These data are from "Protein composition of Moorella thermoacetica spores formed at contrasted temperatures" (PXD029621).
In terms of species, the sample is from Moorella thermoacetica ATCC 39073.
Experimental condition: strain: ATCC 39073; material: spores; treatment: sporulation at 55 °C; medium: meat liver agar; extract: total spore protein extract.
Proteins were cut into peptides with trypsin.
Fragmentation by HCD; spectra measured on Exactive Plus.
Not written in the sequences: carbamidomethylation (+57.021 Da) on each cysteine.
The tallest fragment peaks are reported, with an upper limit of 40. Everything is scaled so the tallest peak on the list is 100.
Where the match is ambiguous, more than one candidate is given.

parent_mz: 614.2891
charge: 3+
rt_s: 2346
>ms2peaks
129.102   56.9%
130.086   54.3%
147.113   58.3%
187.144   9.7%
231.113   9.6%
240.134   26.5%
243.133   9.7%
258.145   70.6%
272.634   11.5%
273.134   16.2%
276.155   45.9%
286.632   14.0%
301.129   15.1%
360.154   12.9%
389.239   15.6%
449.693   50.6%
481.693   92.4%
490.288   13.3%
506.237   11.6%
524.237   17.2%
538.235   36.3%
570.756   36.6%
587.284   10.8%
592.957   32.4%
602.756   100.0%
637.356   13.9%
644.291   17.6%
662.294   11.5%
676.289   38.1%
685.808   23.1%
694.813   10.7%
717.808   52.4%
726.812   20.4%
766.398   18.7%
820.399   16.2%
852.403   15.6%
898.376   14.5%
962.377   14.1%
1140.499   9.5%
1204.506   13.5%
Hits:
1. HYRDM[+15.9949]QDIEFTIEK (confident)
PTMs: oxidation on M5
Theoretical neutral mass: 1839.8461 Da
Precursor error: -0.4 ppm
Share of listed intensity explained: 78%
Bonds covered: 11 of 13
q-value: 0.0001
Measured neutral mass: 1839.845 Da
Assigned peaks:
- 147.113: y1
- 276.155: y2
- 389.239: y3
- 490.288: y4
- 637.356: y5
- 766.398: y6
- 852.403: y13 2+
- 301.129: b2
- 286.632: b4 2+
- 360.154: b5 2+
- 962.377: b7
- 481.693: b7 2+
- 538.235: b8 2+
- 1204.506: b9
- 602.756: b9 2+
- 676.289: b10 2+
- 726.812: b11 2+
- 129.102: y1-H2O
- 130.086: y1-NH3
- 258.145: y2-H2O
- 820.399: y13-CH4SO 2+
- 898.376: b7-CH4SO
- 1140.499: b9-CH4SO
- 717.808: b11-H2O 2+
- 273.134: a2
- 592.957: p-CH4SO 3+
- 243.133: int IE